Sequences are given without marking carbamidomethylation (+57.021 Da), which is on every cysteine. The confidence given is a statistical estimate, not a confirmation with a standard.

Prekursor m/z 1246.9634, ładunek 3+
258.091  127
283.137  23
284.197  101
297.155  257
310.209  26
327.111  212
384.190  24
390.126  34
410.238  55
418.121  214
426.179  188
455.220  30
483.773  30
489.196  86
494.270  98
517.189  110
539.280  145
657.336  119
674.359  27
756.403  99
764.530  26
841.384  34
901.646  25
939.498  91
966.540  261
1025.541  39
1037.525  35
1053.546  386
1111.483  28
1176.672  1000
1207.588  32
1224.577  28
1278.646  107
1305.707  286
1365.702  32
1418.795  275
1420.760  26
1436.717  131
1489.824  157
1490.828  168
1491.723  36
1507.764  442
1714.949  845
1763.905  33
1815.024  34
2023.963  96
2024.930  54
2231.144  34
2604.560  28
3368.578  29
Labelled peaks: {"y4": 494.270, "y5": 657.336, "y6": 756.403, "y8": 966.540, "y8 2+": 483.773, "y10": 1176.672, "y11": 1305.707, "y12": 1418.795, "y13": 1489.824, "y15": 1714.949, "y19": 2231.144, "b3": 284.197, "b8": 939.498, "b9": 1053.546, "b12": 1278.646, "b13": 1365.702, "b14": 1436.717, "b15": 1507.764, "b19": 2023.963, "b28 2+": 1491.723, "int. PC": 258.091, "int. PQA": 297.155, "int. PGASA": 384.190, "int. PQAL": 410.238, "int. PCC": 418.121, "int. PGASAA": 455.220, "int. PCCV": 517.189, "int. PQALE": 539.280, "y13 13C": 1490.828}
Top candidate: VLALYNQHNPGASAAPCCVPQALEPLPIVYYVGR at M+1
Confidence: 0.90
Modified residues: only the fixed ones
Monoisotopic mass: 3736.8858 Da
Explained intensity: 85%
Cleavages seen: 16 of 33
Source protein: Transforming growth factor beta-1 proprotein (TGFB1, P01137)

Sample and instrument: The sample derives from Homo sapiens. Experimental condition: clinical group: rheumatoid arthritis; material: CD8+ T cells; treatment: tocilizumab; time: 4 months; method: LC-MS/MS Q Exactive. The protease used was trypsin. Dissociation method: HCD.